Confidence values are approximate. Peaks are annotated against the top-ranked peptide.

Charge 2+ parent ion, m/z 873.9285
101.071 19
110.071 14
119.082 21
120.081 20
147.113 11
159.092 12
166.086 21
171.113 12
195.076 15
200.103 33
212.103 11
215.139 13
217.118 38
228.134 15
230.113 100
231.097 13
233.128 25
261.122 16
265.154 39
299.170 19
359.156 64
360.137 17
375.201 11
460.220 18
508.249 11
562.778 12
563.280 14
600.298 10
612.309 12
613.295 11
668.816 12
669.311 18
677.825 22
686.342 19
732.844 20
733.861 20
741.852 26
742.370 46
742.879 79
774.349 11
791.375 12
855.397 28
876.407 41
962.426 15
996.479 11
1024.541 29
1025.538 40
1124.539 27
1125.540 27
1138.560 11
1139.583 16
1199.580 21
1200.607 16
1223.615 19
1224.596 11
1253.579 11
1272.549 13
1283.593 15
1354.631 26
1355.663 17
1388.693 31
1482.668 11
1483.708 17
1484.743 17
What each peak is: {"y1": 166.086, "y2": 265.154, "y12": 1388.693, "b2": 230.113, "b3": 359.156, "b11": 1283.593, "b12": 1354.631, "b12(2+)": 677.825, "b13(2+)": 741.852, "y3-18": 375.201, "y12-17(2+)": 686.342, "b2-18": 212.103, "b12-18(2+)": 668.816, "b12-17(2+)": 669.311, "b13-18(2+)": 732.844, "int(VAQ)": 299.170, "immonium Q": 101.071, "immonium H": 110.071, "immonium F": 120.081}
First choice: TQEPTQQHFSVAQVF
Posterior probability: 80%
Precursor neutral mass: 1745.842 Da

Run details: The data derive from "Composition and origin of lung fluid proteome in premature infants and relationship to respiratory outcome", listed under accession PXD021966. Sample species: Homo sapiens. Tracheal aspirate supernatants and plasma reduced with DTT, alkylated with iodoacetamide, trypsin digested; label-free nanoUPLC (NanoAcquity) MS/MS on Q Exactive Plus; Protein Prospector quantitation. Conditions of this sample: material: tracheal aspirate; clinical group: intubated premature infant with lung injury. Cleaved with trypsin. Fragmented using HCD.